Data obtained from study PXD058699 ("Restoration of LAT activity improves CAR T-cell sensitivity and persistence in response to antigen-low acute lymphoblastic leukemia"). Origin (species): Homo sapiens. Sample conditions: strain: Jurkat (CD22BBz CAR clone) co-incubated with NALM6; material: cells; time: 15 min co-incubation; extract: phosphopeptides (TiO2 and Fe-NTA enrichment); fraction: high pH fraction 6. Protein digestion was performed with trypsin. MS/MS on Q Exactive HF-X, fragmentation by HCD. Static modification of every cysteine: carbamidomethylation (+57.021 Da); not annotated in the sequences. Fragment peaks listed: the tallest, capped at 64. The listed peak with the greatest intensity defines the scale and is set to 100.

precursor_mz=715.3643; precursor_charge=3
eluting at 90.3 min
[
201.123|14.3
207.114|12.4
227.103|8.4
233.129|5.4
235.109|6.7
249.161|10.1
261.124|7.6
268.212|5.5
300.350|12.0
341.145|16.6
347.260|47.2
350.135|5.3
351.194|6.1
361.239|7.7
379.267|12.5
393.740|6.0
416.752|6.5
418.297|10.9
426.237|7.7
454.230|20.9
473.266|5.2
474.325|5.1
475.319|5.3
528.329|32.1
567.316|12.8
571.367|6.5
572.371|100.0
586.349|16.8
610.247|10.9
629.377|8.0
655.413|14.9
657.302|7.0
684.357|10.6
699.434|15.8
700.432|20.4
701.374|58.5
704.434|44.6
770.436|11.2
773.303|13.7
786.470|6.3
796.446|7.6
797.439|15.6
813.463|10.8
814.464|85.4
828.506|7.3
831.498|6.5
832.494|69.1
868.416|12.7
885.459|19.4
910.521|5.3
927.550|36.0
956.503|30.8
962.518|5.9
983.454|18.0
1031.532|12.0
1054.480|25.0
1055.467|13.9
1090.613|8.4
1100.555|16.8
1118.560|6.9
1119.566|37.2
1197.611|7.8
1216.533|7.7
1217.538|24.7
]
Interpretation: DLK(+4)PENILYADDT(ph)PGAPVK(+4)
Confidence: confident
Elemental formula: C92H139[2H]8N22O34P | Intensity explained: 62% | Cleavages seen: 10 of 18 | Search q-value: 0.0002 | Protein match: Ribosomal protein S6 kinase alpha-4 (RPS6KA4, O75676) | Organism: Homo sapiens | Residues whose order the peaks leave open: D1-K3, P4-N6, A10-D11, D12-T13, P17-K19
Fragment ions:
201.123: a2+
207.114: YA-CO internal
227.103: PE internal
235.109: YA internal
341.145: PEN internal
347.260: y3+
350.135: YAD internal
351.194: b6++
361.239: b3+
418.297: y4+
454.230: PENI internal
473.266: K(+4)PEN internal
475.319: y5+
567.316: PENIL internal
572.371: y6+
655.413: y7-H3PO4+
657.302: y12-NH3++
684.357: b6-NH3+
701.374: b6+
770.436: y8-H3PO4+
786.470: a7+
796.446: b7-H2O+
797.439: b7-NH3+
814.464: b7+
868.416: y8+
885.459: y9-H3PO4+
910.521: b8-NH3+
927.550: b8+
956.503: y10-H3PO4+
1054.480: y10+
1090.613: b9+
1119.566: y11-H3PO4+
1217.538: y11+